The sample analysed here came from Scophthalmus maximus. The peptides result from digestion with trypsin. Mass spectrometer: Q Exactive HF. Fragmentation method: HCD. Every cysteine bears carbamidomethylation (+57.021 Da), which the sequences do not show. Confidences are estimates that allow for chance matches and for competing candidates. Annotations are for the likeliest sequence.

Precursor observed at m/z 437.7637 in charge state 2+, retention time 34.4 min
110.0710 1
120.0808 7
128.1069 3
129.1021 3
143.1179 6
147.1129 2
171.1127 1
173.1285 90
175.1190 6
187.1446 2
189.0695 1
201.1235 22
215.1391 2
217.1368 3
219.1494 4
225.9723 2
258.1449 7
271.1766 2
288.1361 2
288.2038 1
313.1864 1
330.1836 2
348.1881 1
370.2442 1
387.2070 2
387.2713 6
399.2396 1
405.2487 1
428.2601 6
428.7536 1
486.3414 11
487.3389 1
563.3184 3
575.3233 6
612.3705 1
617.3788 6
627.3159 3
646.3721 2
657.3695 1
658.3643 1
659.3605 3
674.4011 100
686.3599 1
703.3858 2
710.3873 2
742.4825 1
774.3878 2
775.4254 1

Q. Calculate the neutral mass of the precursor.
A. Evaluating 2 × (m/z − 1.00728) gives 873.513 Da.

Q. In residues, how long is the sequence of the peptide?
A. 8 residues long.

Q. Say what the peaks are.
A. y1 at 175.1190 | y2 at 288.2038 | y3 at 387.2713 | y4 at 486.3414 | y5 at 617.3788 | y6 at 674.4011 | b2 at 201.1235 | b3 at 258.1449 | y2-NH3 at 271.1766 | y3-NH3 at 370.2442 | y6-NH3 at 657.3695 | a2 at 173.1285 | p-H2O 2+ at 428.7536 | int IG-CO at 143.1179 | int IG at 171.1127 | int GM at 189.0695 | int GMV at 288.1361 | int MVV at 330.1836 | int GMVV at 387.2070

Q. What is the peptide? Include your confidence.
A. SIGMVVIR (very strong, 99%)

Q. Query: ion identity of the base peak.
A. Identity of m/z 674.4011: y6 - the last 6 residues (GMVVIR), charge 1+.